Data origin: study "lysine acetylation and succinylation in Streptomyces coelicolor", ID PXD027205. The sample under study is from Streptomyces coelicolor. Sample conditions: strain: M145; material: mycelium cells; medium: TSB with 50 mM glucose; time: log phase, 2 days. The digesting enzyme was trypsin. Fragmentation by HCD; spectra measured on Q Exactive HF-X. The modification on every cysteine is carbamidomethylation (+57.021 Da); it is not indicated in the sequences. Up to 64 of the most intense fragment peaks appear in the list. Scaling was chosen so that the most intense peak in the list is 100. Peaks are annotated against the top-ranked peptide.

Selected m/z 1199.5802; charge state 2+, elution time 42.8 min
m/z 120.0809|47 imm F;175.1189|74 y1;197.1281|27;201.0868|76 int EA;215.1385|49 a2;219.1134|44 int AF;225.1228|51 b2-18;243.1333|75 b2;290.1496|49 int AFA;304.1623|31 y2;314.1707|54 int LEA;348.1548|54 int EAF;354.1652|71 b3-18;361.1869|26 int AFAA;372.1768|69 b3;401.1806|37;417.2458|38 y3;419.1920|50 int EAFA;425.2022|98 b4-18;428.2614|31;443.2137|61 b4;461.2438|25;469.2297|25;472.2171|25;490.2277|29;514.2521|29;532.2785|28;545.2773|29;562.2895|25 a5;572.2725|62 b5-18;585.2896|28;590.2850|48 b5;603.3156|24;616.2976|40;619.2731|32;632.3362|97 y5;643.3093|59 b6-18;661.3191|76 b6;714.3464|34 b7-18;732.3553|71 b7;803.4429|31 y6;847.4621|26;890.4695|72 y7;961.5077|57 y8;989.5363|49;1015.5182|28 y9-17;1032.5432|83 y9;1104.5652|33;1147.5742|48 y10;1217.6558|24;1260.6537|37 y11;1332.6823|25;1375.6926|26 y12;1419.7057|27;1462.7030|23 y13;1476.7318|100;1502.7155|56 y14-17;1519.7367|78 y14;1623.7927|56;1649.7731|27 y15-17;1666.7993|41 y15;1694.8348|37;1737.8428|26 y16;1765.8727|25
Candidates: {"ELEAFAAFGSDLDAASK(carb)SQLER": 0.90}
PTMs: carbamylation on K17; Chemical formula: C103H160N28O38; Theoretical neutral mass: 2397.1448 Da; Precursor error: +0.4 ppm; Backbone bonds with an ion: 19 of 21; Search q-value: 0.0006; Protein's organism: Streptomyces coelicolor